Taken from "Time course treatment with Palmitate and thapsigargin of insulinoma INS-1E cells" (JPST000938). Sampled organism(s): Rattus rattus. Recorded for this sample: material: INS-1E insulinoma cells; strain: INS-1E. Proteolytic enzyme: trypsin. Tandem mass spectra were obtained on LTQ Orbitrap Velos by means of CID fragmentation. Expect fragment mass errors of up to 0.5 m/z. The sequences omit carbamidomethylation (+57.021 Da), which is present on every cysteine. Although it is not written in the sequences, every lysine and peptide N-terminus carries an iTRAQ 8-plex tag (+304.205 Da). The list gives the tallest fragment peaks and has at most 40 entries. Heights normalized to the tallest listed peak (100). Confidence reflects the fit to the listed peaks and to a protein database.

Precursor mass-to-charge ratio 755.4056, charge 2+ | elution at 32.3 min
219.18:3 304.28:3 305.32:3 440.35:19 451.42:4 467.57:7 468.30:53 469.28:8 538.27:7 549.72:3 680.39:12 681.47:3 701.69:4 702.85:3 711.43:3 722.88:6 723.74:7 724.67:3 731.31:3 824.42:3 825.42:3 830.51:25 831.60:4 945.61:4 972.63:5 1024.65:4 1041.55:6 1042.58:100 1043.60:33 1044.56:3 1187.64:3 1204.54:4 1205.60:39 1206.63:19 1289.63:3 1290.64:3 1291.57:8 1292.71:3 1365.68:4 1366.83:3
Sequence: YPDYESK
Assignment confidence: secure
Mods: only the fixed ones
Calculated monoisotopic mass: 1508.7972 Da
Error: -0.4 ppm
Share of listed intensity explained: 67%
Bonds covered: 5 of 6
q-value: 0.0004
Source protein: Hypoxia up-regulated protein 1 (Hyou1, Q63617)
Protein positions: 531-537
Neutral mass: 1508.797 Da
Residues whose order the peaks leave open: Y4-E5
What each peak is:
440.35,a1
451.42,y1
468.30,b1
469.28,b1 isotope
538.27,y2
680.39,b3
681.47,b3 isotope
825.42,b4-H2O
830.51,y4
831.60,y4 isotope
945.61,y5
972.63,b5
1024.65,y6-H2O
1041.55,b6-H2O
1042.58,y6
1043.60,y6 isotope